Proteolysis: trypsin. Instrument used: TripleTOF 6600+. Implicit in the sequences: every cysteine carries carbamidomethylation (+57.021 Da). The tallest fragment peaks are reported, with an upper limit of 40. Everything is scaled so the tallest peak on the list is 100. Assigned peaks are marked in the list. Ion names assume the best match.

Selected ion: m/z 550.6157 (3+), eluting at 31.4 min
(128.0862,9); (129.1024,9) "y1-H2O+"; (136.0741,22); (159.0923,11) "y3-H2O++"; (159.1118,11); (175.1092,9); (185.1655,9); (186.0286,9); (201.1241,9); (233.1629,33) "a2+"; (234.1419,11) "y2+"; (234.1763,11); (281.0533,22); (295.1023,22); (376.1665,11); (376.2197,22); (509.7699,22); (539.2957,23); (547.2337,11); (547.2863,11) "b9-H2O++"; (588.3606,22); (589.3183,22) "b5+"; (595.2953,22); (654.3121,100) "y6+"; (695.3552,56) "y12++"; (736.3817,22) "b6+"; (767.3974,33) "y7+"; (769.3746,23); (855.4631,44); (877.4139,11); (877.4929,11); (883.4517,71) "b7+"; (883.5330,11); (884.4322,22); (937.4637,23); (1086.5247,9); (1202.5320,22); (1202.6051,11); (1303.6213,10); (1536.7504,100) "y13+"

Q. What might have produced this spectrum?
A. IFGRDFFLDGFTSK
Conf.: 0.99

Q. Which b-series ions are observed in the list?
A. b5, b6 and b7.

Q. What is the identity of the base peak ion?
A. m/z 654.3121 is labelled y6+, which refers to the last 6 residues (DGFTSK), charge 1+.

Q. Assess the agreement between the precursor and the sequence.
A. Error +0.2 ppm vs. calculated m/z 550.6156.